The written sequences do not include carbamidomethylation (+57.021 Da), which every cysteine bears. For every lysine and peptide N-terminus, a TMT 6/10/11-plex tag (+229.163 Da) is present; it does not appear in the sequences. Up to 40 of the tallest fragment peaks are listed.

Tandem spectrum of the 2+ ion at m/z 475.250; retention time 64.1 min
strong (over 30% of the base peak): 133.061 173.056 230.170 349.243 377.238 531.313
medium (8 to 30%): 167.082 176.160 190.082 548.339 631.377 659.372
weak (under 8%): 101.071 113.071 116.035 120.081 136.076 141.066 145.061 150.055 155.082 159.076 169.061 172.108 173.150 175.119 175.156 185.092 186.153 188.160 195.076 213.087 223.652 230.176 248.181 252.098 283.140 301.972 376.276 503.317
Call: FPGQTGN, probability 95%
PTMs: only the fixed ones | Formula: C39[13C]4H65N10[15N]O13 | Calculated monoisotopic mass: 948.4868 Da | Share of listed intensity explained: 80% | Observed mass: 948.485 Da | Order not fixed by the main ion series: P2-G3
Ions assigned: 133.061: y1 | 190.082: y2 | 377.238: b1 | 531.313: b3 | 659.372: b4 | 116.035: y1-NH3 | 173.056: y2-NH3 | 349.243: a1 | 503.317: a3 | 631.377: a4 | 141.066: int(TG-H2O) | 155.082: int(PG) | 159.076: int(TG) | 283.140: int(PGQ) | 101.071: imm. Q | 120.081: imm. F | 230.170: cleaved tag

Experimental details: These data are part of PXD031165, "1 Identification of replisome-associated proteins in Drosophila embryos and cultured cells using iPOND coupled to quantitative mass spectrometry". The sample comes from Drosophila melanogaster. iPOND (isolation of proteins on nascent DNA) coupled to TMT quantitative proteomics was used to identify replication fork-associated proteins in post-MZT Drosophila embryos and cultured S2 cells. EdU pulse-labelled samples were compared with thymidine chase controls across biological replicates multiplexed in one TMT experiment per system. Experimental condition: material: whole embryos; time: 3-5 h after egg laying (post-MZT); extract: iPOND streptavidin pull-down of EdU-labelled nascent chromatin; multiplexed conditions: EdU pulse and thymidine chase replicates. The protein sample was treated with trypsin for digestion. Fragmentation was carried out by HCD.